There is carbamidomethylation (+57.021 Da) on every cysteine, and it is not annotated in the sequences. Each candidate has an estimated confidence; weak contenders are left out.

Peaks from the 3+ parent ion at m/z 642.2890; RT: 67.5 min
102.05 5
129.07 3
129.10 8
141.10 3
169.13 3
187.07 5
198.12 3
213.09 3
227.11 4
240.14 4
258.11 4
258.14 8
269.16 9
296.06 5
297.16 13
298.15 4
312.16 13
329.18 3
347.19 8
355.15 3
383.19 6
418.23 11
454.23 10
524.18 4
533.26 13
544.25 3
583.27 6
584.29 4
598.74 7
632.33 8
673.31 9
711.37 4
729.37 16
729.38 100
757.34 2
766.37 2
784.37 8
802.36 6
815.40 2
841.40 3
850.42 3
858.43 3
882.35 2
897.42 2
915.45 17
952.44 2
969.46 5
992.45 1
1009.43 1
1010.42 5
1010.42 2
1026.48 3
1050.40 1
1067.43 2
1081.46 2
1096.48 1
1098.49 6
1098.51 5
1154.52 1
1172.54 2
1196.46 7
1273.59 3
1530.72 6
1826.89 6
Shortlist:
1. AGS(ph)VEKTEQGEPVDAAEK: secure, 99%
Chemical formula: C76H126N21O35P
Calculated monoisotopic mass: 1923.8463 Da
Explained intensity: 69%
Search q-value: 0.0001
Order taken from the database: A1-G2, A16-K18
Peak identities: 347.19 y3 | 418.23 y4 | 533.26 y5 | 632.33 y6 | 729.38 y7 | 858.43 y8 | 915.45 y9 | 1172.54 y11 | 1273.59 y12 | 1530.72 y14 | 815.40 y15^2 | 129.07 b2 | 296.06 b3 | 524.18 b5 | 882.35 b8 | 1010.42 b9 | 1067.43 b10 | 1196.46 b11 | 598.74 b11^2 | 129.10 y1-H2O | 258.14 y2-H2O | 329.18 y3-H2O | 711.37 y7-H2O | 841.40 y8-NH3 | 897.42 y9-H2O | 1026.48 y10-NH3 | 1154.52 y11-H2O | 297.16 b4-H3PO4 | 784.37 b8-H3PO4 | 969.46 b10-H3PO4 | 1050.40 b10-NH3 | 1098.51 b11-H3PO4 | 187.07 int(GE) | 258.11 int(EQ) | 454.23 int(PVDAA) | 102.05 E immonium

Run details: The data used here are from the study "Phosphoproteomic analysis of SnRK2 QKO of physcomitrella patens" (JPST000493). Sample details: organism: Physcomitrella patens. Protein cleavage by trypsin. Measurements were performed with TripleTOF 5600 as the instrument.